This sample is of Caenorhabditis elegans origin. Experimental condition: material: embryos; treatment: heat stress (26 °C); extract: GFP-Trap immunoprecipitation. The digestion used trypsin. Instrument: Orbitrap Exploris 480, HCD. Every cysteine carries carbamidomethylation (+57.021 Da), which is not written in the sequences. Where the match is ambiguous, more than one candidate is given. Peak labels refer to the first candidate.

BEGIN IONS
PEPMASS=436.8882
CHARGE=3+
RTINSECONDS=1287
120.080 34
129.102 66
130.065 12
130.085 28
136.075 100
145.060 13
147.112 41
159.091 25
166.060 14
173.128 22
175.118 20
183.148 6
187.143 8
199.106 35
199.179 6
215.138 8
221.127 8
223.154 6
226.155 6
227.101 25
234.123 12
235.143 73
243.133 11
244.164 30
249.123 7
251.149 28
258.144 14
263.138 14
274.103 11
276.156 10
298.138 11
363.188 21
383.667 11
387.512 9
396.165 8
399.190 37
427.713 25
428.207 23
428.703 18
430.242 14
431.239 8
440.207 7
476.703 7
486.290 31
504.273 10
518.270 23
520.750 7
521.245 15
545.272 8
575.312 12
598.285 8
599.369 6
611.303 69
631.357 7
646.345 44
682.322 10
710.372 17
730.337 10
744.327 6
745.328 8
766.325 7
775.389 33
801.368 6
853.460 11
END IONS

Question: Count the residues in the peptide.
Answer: The peptide has 10 residues.

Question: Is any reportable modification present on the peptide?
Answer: No, nothing to report.

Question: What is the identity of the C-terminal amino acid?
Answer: That is lysine (K).

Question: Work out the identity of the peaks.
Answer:
147.112,y1
244.164,y2
430.242,y3
545.272,y4
682.322,y5
598.285,y9++
399.190,y9+++
251.149,b2
440.207,b7++
129.102,y1-H2O
130.085,y1-NH3
226.155,y2-H2O
520.750,y8-H2O++
521.245,y8-NH3++
223.154,a2
120.080,imm(F)
159.091,imm(W)

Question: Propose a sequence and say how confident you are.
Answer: LHQTFHDWPK 0.99